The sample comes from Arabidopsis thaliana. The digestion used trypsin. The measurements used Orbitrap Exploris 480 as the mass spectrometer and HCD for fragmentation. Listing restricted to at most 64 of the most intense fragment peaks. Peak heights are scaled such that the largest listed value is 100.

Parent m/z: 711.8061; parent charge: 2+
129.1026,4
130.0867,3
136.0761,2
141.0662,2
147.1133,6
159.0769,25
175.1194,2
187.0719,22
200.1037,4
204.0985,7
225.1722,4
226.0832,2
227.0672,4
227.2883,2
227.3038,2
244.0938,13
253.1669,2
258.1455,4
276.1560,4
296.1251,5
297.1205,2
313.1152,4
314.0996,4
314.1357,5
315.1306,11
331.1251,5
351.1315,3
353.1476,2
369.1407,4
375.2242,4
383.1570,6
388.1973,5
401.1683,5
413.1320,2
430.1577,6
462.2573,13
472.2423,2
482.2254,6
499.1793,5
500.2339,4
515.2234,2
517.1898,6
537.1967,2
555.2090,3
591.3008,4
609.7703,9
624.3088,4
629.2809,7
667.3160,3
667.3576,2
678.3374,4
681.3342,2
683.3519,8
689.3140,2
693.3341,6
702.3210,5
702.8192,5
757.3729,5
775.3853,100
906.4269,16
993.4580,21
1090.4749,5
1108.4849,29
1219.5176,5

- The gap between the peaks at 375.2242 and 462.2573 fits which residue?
  Here the gap is 87.0331, a match for serine (S) with its residue mass of 87.0320.

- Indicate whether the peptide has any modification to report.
  No modification to report.

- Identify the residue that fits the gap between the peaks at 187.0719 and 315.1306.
  The two peaks differ by 128.0587; this matches glutamine (Q), residue mass 128.0586.

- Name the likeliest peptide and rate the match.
  DAQDSMPSESVEK
P(correct): 99%
Alternative assignments: none

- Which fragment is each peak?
  y7 = 775.39 | y10 = 1108.48 | a2 = 159.08 | b2 = 187.07 | y9 = 993.46 | y8 = 906.43 | internal QD = 244.09 | y4 = 462.26 | b3 = 315.13 | y11-18^2 = 609.77 | internal PSESVE = 629.28 | b4 = 430.16 | b5 = 517.19 | y1 = 147.11 | y7-18 = 757.37 | y11-17 = 1219.52 | internal PSE-18 = 296.13 | b5-18 = 499.18 | y7^2 = 388.20 | y10-18 = 1090.47 | internal PSE = 314.14 | internal PSES = 401.17 | internal QDS = 331.13 | y2 = 276.16 | internal QDS-18 = 313.12 | internal PSESV = 500.23 | y5 = 591.30 | y1-18 = 129.10 | y6 = 678.34 | internal AQ = 200.10 | y3 = 375.22 | y2-18 = 258.15 | y1-17 = 130.09 | b3-18 = 297.12 | b4-17 = 413.13

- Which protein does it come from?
  Ubiquitin carboxyl-terminal hydrolase 8 (UBP8, Q9C585), residues 36 to 48; it is shared, with other genes numbering 3.

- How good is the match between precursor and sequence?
  Using the theoretical m/z of 711.8063, one obtains an error of -0.3 ppm.

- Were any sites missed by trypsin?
  None.